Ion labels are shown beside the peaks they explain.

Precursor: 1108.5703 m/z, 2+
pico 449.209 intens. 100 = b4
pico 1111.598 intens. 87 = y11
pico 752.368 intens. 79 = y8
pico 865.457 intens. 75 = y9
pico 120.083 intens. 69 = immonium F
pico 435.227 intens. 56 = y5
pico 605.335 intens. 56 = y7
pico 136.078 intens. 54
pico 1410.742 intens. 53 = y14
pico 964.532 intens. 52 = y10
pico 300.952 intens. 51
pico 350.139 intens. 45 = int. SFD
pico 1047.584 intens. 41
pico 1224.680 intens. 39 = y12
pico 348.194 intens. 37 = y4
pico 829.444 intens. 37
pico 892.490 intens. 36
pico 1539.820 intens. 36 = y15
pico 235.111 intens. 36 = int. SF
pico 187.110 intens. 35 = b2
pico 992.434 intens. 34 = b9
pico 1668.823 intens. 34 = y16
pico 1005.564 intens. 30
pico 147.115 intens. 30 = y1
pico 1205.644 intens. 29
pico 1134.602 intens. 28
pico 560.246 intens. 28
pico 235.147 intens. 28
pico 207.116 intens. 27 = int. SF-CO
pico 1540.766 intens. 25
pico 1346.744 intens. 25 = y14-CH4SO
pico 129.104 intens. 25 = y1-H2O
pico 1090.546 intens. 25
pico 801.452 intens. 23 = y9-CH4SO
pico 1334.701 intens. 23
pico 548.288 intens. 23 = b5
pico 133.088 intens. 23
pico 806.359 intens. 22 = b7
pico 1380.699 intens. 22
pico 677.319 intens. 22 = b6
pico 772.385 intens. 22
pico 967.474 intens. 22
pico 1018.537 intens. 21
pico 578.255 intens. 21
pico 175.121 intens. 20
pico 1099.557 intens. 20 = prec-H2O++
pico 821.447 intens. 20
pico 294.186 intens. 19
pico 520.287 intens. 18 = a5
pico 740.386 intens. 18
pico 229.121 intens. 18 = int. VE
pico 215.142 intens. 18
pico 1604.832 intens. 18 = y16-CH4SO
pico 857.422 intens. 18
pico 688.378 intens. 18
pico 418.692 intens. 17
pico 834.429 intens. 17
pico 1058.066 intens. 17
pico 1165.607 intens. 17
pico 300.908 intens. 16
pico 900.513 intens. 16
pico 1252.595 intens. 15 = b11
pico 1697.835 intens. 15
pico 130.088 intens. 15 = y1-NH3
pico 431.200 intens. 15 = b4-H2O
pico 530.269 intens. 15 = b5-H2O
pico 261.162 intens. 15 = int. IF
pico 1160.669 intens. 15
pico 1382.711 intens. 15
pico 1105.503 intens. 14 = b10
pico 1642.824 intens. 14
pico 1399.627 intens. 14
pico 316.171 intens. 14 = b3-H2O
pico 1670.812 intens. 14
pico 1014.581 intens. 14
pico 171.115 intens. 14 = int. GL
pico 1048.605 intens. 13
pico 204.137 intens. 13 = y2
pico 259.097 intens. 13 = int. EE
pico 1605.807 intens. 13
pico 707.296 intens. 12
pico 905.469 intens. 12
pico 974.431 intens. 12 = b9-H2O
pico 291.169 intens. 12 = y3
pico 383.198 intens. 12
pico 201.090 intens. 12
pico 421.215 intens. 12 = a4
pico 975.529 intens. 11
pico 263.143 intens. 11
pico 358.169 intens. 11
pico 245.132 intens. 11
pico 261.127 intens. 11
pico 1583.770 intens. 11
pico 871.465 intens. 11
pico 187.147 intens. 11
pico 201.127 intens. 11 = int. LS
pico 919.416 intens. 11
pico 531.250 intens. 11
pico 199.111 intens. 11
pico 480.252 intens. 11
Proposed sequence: VSFDVEEGEIFVIM(+15.99)GLSGSGK 90%
Mods: oxidation on M14; Elemental formula: C98H154N22O34S; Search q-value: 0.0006; From protein: Quaternary amine transport ATP-binding protein (opuAA, A0A1D2KA31); Order not fixed by the main ion series: V1-S2, F3-D4, G8-E9, G15-L16

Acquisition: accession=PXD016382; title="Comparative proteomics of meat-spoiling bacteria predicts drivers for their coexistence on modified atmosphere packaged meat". Recorded for this sample: material: bacterial cells; medium: meat simulation medium; time: exponential growth phase. The digesting enzyme was trypsin. The measurements used Q Exactive HF-X as the mass spectrometer and HCD for fragmentation.